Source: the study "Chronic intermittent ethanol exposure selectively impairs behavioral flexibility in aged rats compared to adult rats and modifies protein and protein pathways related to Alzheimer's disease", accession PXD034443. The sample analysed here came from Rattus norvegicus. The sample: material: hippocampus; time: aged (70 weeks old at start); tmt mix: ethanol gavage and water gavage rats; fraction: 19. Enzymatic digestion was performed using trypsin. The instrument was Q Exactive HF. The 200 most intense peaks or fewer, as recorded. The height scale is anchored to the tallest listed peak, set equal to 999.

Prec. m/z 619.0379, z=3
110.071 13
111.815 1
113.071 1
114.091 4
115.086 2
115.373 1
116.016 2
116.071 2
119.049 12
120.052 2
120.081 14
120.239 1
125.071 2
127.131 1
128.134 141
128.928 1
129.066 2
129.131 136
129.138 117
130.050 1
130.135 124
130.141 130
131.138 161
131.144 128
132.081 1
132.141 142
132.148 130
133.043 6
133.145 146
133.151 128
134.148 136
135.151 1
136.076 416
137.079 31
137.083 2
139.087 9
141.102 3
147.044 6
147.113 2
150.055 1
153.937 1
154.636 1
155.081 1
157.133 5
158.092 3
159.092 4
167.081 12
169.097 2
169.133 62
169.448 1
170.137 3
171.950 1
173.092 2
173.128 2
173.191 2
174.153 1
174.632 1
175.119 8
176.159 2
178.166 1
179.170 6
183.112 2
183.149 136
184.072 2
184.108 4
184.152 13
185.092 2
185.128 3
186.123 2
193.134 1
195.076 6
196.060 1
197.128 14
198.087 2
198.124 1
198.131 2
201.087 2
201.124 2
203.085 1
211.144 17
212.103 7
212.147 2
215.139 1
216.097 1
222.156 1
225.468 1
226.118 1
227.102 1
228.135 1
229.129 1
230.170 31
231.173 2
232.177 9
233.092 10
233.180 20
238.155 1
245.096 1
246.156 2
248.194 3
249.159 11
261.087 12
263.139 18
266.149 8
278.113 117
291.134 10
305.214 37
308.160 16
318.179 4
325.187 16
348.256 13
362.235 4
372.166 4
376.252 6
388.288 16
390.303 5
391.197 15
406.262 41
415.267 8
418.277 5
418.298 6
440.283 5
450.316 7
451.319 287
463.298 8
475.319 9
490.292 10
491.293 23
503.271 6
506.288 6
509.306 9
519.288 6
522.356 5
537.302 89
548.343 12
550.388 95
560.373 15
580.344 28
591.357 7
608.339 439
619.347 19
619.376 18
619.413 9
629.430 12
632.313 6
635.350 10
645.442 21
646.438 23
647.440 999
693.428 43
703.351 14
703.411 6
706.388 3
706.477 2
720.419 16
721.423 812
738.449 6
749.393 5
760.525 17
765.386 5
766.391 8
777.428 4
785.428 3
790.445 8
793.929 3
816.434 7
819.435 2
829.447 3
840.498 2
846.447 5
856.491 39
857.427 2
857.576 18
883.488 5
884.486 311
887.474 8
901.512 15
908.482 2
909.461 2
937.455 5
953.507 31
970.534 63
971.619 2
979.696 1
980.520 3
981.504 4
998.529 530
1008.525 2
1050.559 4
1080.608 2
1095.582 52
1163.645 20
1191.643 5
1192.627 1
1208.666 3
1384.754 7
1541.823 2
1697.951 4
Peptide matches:
* (+304.21)-TMALYNPIPVK(+304.21) (near certain, 99%)
PTMs: a TMTpro tag on the N-terminus and a TMTpro tag on K11; Calculated mass: 1854.0934 Da; Matched intensity: 89%; Bond coverage: 10 of 10; Observed mass: 1854.092 Da
Peak labels:
  647.440 y3
  721.423 b4
  998.529 b6
  608.339 b3
  136.076 imm Y
  884.486 b5
  451.319 y1
  131.138 reporter ion
  133.145 reporter ion
  132.141 reporter ion
  128.134 reporter ion
  129.131 reporter ion
  183.149 internal-PI-CO
  134.148 reporter ion
  132.148 reporter ion
  130.141 reporter ion
  131.144 reporter ion
  133.151 reporter ion
  130.135 reporter ion
  278.113 internal-YN
  129.138 reporter ion
  550.388 y2
  537.302 b2
  970.534 a6
  169.133 internal-PV-CO
  1095.582 b7
  693.428 a4
  406.262 b1
  856.491 a5
  305.214 intact tag
  137.079 imm Y isotope
  580.344 a3
  857.576 y5
  760.525 y4
  211.144 internal-PI
  325.187 internal-NPI
  391.197 internal-LYN
  197.128 internal-PV
  184.152 internal-PI-CO isotope
  629.430 y3-H2O
  509.306 a2
  212.103 internal-NP
  703.411 b4-H2O
  519.288 b2-H2O
  157.133 internal-AL-CO
  1191.643 b8-NH3
  981.504 b6-NH3
  184.108 internal-NP-CO
  170.137 internal-PV-CO isotope
  980.520 b6-H2O
  1208.666 b8
  185.128 internal-AL
  971.619 y6
  198.131 internal-PV isotope
  212.147 internal-PI isotope
  127.131 reporter ion
  203.085 internal-MA
  135.151 reporter ion